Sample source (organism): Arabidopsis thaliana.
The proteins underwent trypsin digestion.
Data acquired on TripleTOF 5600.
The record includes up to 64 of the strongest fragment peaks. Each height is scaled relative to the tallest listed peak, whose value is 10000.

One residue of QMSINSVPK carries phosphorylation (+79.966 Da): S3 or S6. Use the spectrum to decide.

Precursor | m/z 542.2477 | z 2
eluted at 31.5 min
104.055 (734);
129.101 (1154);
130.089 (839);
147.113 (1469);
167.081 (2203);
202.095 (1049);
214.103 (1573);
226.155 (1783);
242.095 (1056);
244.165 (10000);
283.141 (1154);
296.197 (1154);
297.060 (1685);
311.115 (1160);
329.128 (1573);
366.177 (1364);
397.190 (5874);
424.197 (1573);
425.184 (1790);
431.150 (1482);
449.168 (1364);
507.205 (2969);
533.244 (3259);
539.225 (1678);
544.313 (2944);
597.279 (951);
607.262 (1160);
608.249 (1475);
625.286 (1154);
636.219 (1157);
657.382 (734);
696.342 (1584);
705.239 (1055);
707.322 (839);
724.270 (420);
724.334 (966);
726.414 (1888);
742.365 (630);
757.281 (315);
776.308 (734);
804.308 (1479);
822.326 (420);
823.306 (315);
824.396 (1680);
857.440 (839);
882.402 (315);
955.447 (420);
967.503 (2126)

QMS(ph)INSVPK, with S3 as the site. Placement on S3 fits y5 at 544.313 and y6 at 657.382; placement on S6 does not.

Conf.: very strong, 98%
Fragment annotation:
104.055 → imm M
129.101 → y1-18
130.089 → y1-17
147.113 → y1
226.155 → y2-18
242.095 → b2-18
244.165 → y2
329.128 → b3-98
533.244 → precursor-18^2
544.313 → y5
636.219 → b5-18
657.382 → y6
726.414 → y7-98
742.365 → b7-98
822.326 → b7-18
823.306 → b7-17
824.396 → y7
857.440 → y8-98
955.447 → y8